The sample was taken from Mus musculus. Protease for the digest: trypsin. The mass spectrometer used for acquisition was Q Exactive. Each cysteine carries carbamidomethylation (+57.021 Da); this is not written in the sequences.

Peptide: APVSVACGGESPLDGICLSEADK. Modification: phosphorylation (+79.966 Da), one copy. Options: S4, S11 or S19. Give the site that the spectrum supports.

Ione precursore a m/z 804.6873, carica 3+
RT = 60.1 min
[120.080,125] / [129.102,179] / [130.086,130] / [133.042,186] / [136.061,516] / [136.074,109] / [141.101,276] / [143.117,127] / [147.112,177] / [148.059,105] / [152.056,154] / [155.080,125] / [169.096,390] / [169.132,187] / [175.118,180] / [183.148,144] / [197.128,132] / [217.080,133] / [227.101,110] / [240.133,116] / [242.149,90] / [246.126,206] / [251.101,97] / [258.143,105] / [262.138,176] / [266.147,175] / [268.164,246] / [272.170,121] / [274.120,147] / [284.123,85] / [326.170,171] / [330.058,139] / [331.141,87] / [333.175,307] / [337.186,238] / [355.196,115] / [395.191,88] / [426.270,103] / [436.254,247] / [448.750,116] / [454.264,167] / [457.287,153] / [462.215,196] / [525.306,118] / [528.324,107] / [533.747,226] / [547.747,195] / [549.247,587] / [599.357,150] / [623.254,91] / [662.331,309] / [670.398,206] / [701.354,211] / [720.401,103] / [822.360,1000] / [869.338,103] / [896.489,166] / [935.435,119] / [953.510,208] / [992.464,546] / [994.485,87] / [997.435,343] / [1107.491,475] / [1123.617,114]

The position is S11, as in APVSVACGGES(ph)PLDGICLSEADK. Looking at b4 at 355.196 and b5 at 454.264, the match is with S11, not with S4. The site that agrees with y5 at 549.247, y7 at 822.360 and y9 at 992.464 is S11 and not S19.

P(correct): 0.99
Assigned peaks: 147.112 is y1, 262.138 is y2, 333.175 is y3, 462.215 is y4, 549.247 is y5, 662.331 is y6, 822.360 is y7, 935.435 is y8, 992.464 is y9, 1107.491 is y10, 169.096 is b2, 268.164 is b3, 355.196 is b4, 454.264 is b5, 129.102 is y1-H2O, 130.086 is y1-NH3, 337.186 is b4-H2O, 436.254 is b5-H2O, 997.435 is b11-H3PO4, 141.101 is a2, 426.270 is a5, 169.132 is int(PV-CO), 197.128 is int(PV), 217.080 is int(SE), 240.133 is int(SVA-H2O), 246.126 is int(IC-CO), 258.143 is int(SVA), 274.120 is int(IC), 326.170 is int(PLD), 331.141 is int(VAC), 133.042 is immonium C(cam)